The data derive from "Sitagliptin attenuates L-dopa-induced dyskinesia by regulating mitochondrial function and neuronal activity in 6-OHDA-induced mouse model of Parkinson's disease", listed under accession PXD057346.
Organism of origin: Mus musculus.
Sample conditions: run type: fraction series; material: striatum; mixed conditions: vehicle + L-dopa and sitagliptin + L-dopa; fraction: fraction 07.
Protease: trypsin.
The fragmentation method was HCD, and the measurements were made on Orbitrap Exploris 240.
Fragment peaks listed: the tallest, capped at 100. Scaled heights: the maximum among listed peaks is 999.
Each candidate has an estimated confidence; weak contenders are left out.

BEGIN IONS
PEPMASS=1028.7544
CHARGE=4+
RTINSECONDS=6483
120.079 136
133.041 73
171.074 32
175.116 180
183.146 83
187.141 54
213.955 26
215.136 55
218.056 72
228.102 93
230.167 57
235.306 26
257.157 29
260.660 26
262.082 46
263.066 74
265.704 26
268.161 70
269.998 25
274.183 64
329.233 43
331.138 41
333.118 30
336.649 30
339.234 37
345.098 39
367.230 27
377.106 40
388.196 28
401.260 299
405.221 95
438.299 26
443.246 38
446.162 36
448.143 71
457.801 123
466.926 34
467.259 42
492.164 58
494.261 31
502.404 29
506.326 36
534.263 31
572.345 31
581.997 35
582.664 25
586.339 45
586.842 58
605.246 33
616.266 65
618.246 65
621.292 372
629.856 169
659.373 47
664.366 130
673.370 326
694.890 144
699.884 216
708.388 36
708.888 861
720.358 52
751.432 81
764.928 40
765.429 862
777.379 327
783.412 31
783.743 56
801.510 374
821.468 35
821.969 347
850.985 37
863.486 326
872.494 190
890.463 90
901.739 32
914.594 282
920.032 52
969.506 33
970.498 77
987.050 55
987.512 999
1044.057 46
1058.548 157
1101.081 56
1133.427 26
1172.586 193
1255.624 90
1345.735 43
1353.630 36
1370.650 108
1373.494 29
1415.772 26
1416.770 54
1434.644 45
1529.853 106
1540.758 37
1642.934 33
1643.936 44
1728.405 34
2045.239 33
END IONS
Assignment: (+229.16)-VK(+229.16)DIPC(+57.02)SSALLTIDDNFC(+57.02)GLDM(+15.99)NAPLGVSEMVR [99%]
Mods: a TMT 6/10/11-plex tag on the N-terminus, a TMT 6/10/11-plex tag on K2, carbamidomethylation on C6, carbamidomethylation on C18 and oxidation on M22; Molecular formula: C170[13C]8H293N43[15N]2O57S4; Monoisotopic mass: 4111.0504 Da; Precursor mass error: -15.0 ppm; Matched intensity: 85%; Protein's organism: Mus musculus; Observed mass: 4110.988 Da; Order not fixed by the main ion series: K2-D3, I13-D15, F17-L20, D21-M22
Marked peaks:
175.116 y1
274.183 y2
405.221 y3
534.263 y4
621.292 y5
720.358 y6
777.379 y7
890.463 y8
987.512 y9
494.261 y9²⁺
1058.548 y10
1172.586 y11
1434.644 y13
329.233 b1
801.510 b3
401.260 b3²⁺
914.594 b4
457.801 b4²⁺
506.326 b5²⁺
586.339 b6²⁺
629.856 b7²⁺
1345.735 b8
673.370 b8²⁺
1416.770 b9
708.888 b9²⁺
1529.853 b10
765.429 b10²⁺
1642.934 b11
821.969 b11²⁺
872.494 b12²⁺
1044.057 b15²⁺
1101.081 b16²⁺
257.157 y2-NH3
388.196 y3-NH3
969.506 y9-H2O
1255.624 y12-CH4SO
1370.650 y13-CH4SO
1540.758 y15-CH4SO
664.366 b8-H2O²⁺
699.884 b9-H2O²⁺
863.486 b12-H2O²⁺
920.032 b13-H2O²⁺
187.141 int(LT-CO)
215.136 int(LT)
218.056 int(C(+57.02)G)
262.082 int(M(+15.99)N)
263.066 int(DM(+15.99))
268.161 int(PLG)
331.138 int(C(+57.02)GL)
333.118 int(M(+15.99)NA)
345.098 int(DDN)
367.230 int(PLGV)
377.106 int(DM(+15.99)N)
443.246 int(LTID)
446.162 int(C(+57.02)GLD)
448.143 int(DM(+15.99)NA)
492.164 int(DDNF)
616.266 int(PC(+57.02)SSAL)
120.079 imm(F)
133.041 imm(C(cam))
230.167 intact tag
586.842 b6²⁺ 13C
1643.936 b11 13C